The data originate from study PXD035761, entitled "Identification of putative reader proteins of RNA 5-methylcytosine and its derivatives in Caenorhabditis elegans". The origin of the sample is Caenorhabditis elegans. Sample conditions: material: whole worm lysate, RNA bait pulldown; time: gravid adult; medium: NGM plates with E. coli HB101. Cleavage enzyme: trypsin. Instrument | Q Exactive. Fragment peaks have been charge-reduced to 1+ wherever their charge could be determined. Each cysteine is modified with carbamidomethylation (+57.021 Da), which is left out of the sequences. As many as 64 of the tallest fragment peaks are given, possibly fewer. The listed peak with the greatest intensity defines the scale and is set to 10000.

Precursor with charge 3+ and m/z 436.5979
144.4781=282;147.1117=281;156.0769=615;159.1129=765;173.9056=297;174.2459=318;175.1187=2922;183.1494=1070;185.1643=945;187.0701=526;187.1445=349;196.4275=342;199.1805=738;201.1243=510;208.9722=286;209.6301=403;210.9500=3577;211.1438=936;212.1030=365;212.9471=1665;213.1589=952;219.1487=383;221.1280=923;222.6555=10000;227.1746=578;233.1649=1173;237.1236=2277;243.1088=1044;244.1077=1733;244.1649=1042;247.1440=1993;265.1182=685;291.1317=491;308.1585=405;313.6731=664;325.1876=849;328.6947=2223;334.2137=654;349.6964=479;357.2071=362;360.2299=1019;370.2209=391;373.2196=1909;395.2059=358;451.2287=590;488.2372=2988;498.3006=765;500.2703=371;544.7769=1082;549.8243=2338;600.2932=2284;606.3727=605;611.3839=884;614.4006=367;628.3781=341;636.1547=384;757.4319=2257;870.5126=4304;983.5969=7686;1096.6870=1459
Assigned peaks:
y1 175.1187
y3++ 222.6555
y5++ 328.6947
y6 757.4319
y7 870.5126
y8 983.5969
y9 1096.6870
b2 212.1030
b3 325.1876
b3-NH3 308.1585
int PL-CO 183.1494
int LI-CO 199.1805
int PL 211.1438
int LI 227.1746
Peptide candidates: {"NPLIITPDLRR": "99%"}
Mods: none; Calculated mass: 1306.7721 Da; Explained intensity: 46%